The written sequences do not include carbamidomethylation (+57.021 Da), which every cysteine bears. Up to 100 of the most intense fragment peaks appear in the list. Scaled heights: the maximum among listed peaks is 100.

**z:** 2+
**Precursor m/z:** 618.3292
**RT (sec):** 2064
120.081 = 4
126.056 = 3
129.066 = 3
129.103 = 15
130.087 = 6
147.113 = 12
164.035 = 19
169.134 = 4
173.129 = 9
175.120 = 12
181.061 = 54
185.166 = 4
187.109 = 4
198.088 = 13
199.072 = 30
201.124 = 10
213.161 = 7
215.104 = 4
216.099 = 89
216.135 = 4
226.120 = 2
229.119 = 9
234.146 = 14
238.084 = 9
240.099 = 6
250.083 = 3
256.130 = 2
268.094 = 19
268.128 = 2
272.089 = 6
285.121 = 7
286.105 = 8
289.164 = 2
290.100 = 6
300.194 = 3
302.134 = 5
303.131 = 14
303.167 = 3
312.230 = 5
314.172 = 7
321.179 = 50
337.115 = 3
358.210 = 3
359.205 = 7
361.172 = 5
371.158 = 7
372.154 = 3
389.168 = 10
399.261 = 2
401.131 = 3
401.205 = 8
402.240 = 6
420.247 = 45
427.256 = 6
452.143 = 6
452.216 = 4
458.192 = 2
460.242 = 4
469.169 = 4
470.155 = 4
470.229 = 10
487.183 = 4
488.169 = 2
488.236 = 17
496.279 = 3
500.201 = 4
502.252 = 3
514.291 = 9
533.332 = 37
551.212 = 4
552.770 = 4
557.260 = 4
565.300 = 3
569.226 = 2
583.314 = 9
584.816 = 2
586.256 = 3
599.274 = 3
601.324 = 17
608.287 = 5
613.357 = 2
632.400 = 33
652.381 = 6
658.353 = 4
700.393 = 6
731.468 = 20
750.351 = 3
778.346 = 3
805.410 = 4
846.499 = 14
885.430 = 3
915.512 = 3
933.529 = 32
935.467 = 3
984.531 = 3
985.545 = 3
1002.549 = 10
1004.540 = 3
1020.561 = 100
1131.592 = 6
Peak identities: {"y1 +K": 147.113, "y2 +S": 234.146, "y3 +S": 321.179, "y4 +V": 420.247, "y5 +I": 533.332, "y6 +V": 632.400, "y7 +V": 731.468, "y8 +D": 846.499, "y9 +S": 933.529, "y10 +S": 1020.561, "b2 +SQ": 216.099, "b3 +S": 303.131, "y1-H2O": 129.103, "y1-NH3": 130.087, "y2-H2O": 216.135, "y3-H2O": 303.167, "y4-H2O": 402.240, "y9-H2O": 915.512, "y10-H2O": 1002.549, "y11-NH3": 1131.592, "b2-H2O": 198.088, "b2-NH3": 199.072, "b3-H2O": 285.121, "b3-NH3": 286.105, "b4-H2O": 372.154, "b5-H2O": 487.183, "b5-NH3": 488.169, "internal VI-CO": 185.166, "internal VS": 187.109, "internal VI": 213.161, "internal DV": 215.104, "internal SSD-H2O": 272.089, "internal SSD": 290.100, "internal IVS": 300.194, "internal SDV": 302.134, "internal VVI": 312.230, "internal DVV": 314.172, "internal SSDV": 389.168, "internal VIVS": 399.261, "internal SDVV": 401.205, "internal DVVI": 427.256}
Leading candidate: SQSSDVVIVSSK
Match confidence: firm
Theoretical neutral mass: 1234.6405 Da
Precursor error: +2.7 ppm
Protein match: Protein OS-9 (OS9, Q13438)
Position in protein: 55-66
Species: Homo sapiens
Order not fixed by the main ion series: S1-Q2

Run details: The specimen is from Homo sapiens. Peptide fragmentation: HCD.